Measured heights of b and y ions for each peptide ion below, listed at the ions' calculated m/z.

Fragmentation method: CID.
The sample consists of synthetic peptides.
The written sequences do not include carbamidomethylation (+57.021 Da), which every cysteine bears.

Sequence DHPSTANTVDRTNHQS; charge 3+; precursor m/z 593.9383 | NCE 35
(186.087 2) [y3++]; (234.108 7) [y2]; (243.109 1) [y4++]; (253.093 205) [b2]; (305.135 2) [b6++]; (350.146 5) [b3]; (371.167 4) [y3]; (371.683 17) [y6++]; (412.680 9) [b8++]; (429.197 7) [y7++];
(437.178 6) [b4]; (462.215 1) [b9++]; (529.255 12) [y9++]; (538.226 20) [b5]; (586.258 6) [y5]; (586.276 6) [y10++]; (597.779 1) [b11++]; (621.795 8) [y11++]; (648.302 27) [b12++]; (672.319 23) [y12++];
(715.835 41) [y13++]; (723.306 6) [b7]; (742.359 14) [y6]; (764.361 999) [y14++]; (773.853 85) [b14++]; (824.353 7) [b8]; (857.386 11) [y7]; (923.422 1) [b9]; (956.454 3) [y8]; (1038.449 5) [b10];
(1057.502 2) [y9]; (1171.545 2) [y10]; (1194.550 1) [b11]; (1242.582 1) [y11]; (1295.597 4) [b12]; (1409.640 1) [b13]

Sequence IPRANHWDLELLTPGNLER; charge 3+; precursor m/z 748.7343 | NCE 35
(211.144 4) [b2]; (266.148 3) [y4++]; (294.659 5) [y5++]; (304.162 30) [y2]; (343.185 32) [y6++]; (345.196 18) [b6++]; (367.245 19) [b3]; (417.246 26) [y3]; (438.235 45) [b7++]; (438.282 45) [b4];
(450.251 16) [y8++]; (495.749 172) [b8++]; (531.289 43) [y4]; (552.291 115) [b9++]; (552.325 115) [b5]; (571.314 27) [y10++]; (588.310 86) [y5]; (616.812 535) [b10++]; (673.354 994) [b11++]; (685.363 997) [y6];
(685.370 997) [y12++]; (689.384 126) [b6]; (729.896 999) [b12++]; (778.409 26) [y13++]; (780.420 983) [b13++]; (786.410 603) [y7]; (828.946 92) [b14++]; (846.939 53) [y14++]; (857.457 49) [b15++]; (875.464 143) [b7];
(899.495 270) [y8]; (914.479 31) [b16++]; (939.479 27) [y16++]; (971.021 57) [b17++]; (990.490 120) [b8]; (1012.579 152) [y9]; (1017.529 58) [y17++]; (1035.542 62) [b18++]; (1066.056 40) [y18++]; (1103.574 27) [b9];
(1141.621 44) [y10]; (1232.617 21) [b10]; (1254.705 38) [y11]; (1345.701 9) [b11]; (1369.732 14) [y12]; (1458.785 5) [b12]; (1555.812 1) [y13]; (1559.833 7) [b13]; (1692.870 1) [y14]

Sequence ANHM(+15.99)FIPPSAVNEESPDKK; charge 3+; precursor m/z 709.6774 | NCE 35
(244.147 36) [y4++]; (275.208 112) [y2]; (309.129 26) [b5++]; (323.146 74) [b3]; (352.185 22) [y6++]; (390.235 30) [y3]; (414.197 27) [b7++]; (470.182 68) [b4]; (473.727 70) [y8++]; (487.287 108) [y4];
(506.239 61) [b9++]; (523.262 31) [y9++]; (541.758 51) [b10++]; (574.320 104) [y5]; (591.292 111) [b11++]; (602.296 118) [y11++]; (617.250 173) [b5]; (648.314 653) [b12++]; (650.823 89) [y12++]; (699.349 999) [y13++];
(703.362 151) [y6]; (712.835 93) [b13++]; (730.334 440) [b6]; (755.891 49) [y14++]; (777.356 57) [b14++]; (820.872 114) [b15++]; (827.387 63) [b7]; (829.425 235) [y15++]; (832.405 58) [y7]; (869.399 10) [b16++];
(902.943 626) [y16++]; (924.440 29) [b8]; (926.912 264) [b17++]; (946.448 168) [y8]; (971.472 67) [y17++]; (1028.494 35) [y18++]; (1045.516 56) [y9]; (1082.509 32) [b10]; (1116.553 17) [y10]; (1181.577 36) [b11];
(1203.585 10) [y11]; (1295.620 3) [b12]; (1300.638 54) [y12]; (1397.691 45) [y13]; (1424.663 21) [b13]; (1553.705 4) [b14]; (1640.737 6) [b15]

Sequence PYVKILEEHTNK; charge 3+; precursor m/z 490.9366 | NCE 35
(147.113 71) [y1]; (250.135 83) [y4++]; (261.123 209) [b2]; (261.156 209) [y2]; (301.189 25) [b5++]; (314.656 67) [y5++]; (357.731 9) [b6++]; (360.192 93) [b3]; (362.203 170) [y3]; (379.177 32) [y6++];
(422.252 69) [b7++]; (435.719 35) [y7++]; (499.262 74) [y4]; (555.303 39) [b9++]; (556.309 117) [y9++]; (601.371 60) [b5]; (605.827 999) [b10++]; (605.843 999) [y10++]; (628.305 119) [y5]; (687.375 565) [y11++];
(714.455 31) [b6]; (757.348 92) [y6]; (843.497 56) [b7]; (870.432 66) [y7]; (972.540 16) [b8]; (983.516 54) [y8]

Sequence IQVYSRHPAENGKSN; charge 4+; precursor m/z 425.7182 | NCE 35
(133.061 7) [y1]; (203.108 9) [y4++]; (220.093 21) [y2]; (242.150 98) [b2]; (260.130 14) [y5++]; (295.496 4) [b7+++]; (318.486 2) [y9+++]; (324.651 19) [y6++]; (327.847 9) [b8+++]; (341.218 12) [b3];
(348.188 18) [y3]; (351.526 151) [b9+++]; (360.170 5) [y7++]; (370.520 7) [y10+++]; (374.211 5) [b6++]; (394.540 168) [b10+++]; (399.530 20) [y11+++]; (405.209 72) [y4]; (408.696 277) [y8++]; (432.555 13) [b11+++];
(442.741 134) [b7++]; (451.562 15) [b12+++]; (453.885 45) [y12+++]; (477.225 7) [y9++]; (486.908 999) [y13+++]; (491.267 17) [b8++]; (504.282 4) [b4]; (519.252 123) [y5]; (523.271 17) [b14+++]; (526.785 94) [b9++];
(529.594 609) [y14+++]; (555.276 6) [y10++]; (591.307 69) [b10++]; (591.314 69) [b5]; (598.792 32) [y11++]; (648.295 84) [y6]; (648.328 84) [b11++]; (676.839 7) [b12++]; (680.324 39) [y12++]; (719.332 10) [y7];
(729.858 2) [y13++]; (740.886 5) [b13++]; (747.415 10) [b6]; (793.887 1) [y14++]; (816.385 3) [y8]; (884.474 4) [b7]; (953.444 1) [y9]; (981.526 1) [b8]

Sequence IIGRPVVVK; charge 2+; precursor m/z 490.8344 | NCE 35
(147.113 144) [y1]; (220.653 1) [b4++]; (222.663 4) [y4++]; (227.175 96) [b2]; (246.181 223) [y2]; (269.179 1) [b5++]; (284.197 6) [b3]; (318.713 18) [b6++]; (345.250 67) [y3]; (349.240 2) [y6++];
(368.247 85) [b7++]; (377.750 58) [y7++]; (417.782 96) [b8++]; (434.292 174) [y8++]; (440.298 104) [b4]; (444.318 15) [y4]; (537.351 16) [b5]; (541.371 78) [y5]; (636.419 114) [b6]; (697.472 10) [y6];
(735.488 797) [b7]; (754.493 523) [y7]; (834.556 999) [b8]; (867.577 59) [y8]

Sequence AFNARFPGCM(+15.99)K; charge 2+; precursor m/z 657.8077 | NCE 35
(219.113 46) [b2]; (294.148 128) [y2]; (333.156 136) [b3]; (354.185 39) [b6++]; (378.164 15) [y6++]; (404.193 101) [b4]; (431.222 19) [b8++]; (454.179 57) [y3]; (456.215 27) [y7++]; (491.733 33) [y8++];
(511.200 192) [y4]; (511.237 192) [b9++]; (548.755 306) [y9++]; (560.294 431) [b5]; (584.755 69) [b10++]; (608.253 875) [y5]; (622.289 173) [y10++]; (707.362 999) [b6]; (755.321 216) [y6]; (804.415 154) [b7];
(861.437 113) [b8]; (911.423 141) [y7]; (982.460 94) [y8]; (1021.467 262) [b9]; (1096.503 126) [y9]; (1168.503 217) [b10]

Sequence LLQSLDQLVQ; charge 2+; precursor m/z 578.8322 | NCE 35
(227.175 25) [b2]; (246.145 135) [y2]; (355.234 81) [b3]; (359.229 88) [y3]; (442.266 23) [b4]; (487.287 178) [y4]; (555.350 497) [b5]; (602.314 501) [y5]; (670.377 158) [b6]; (715.398 26) [y6];
(798.436 94) [b7]; (802.430 125) [y7]; (911.520 196) [b8]; (930.489 7) [y8]; (1010.588 999) [b9]; (1043.573 18) [y9]

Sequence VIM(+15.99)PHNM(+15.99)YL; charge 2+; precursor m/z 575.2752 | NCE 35
(213.160 159) [b2]; (295.165 112) [y2]; (347.155 6) [y5++]; (360.195 391) [b3]; (395.681 10) [y6++]; (428.196 61) [b7++]; (442.201 34) [y3]; (457.248 9) [b4]; (469.199 283) [y7++]; (509.728 750) [b8++];
(525.741 186) [y8++]; (594.307 43) [b5]; (693.302 103) [y5]; (708.350 30) [b6]; (790.355 999) [y6]; (855.385 134) [b7]; (937.391 738) [y7]; (1018.448 53) [b8]; (1050.475 16) [y8]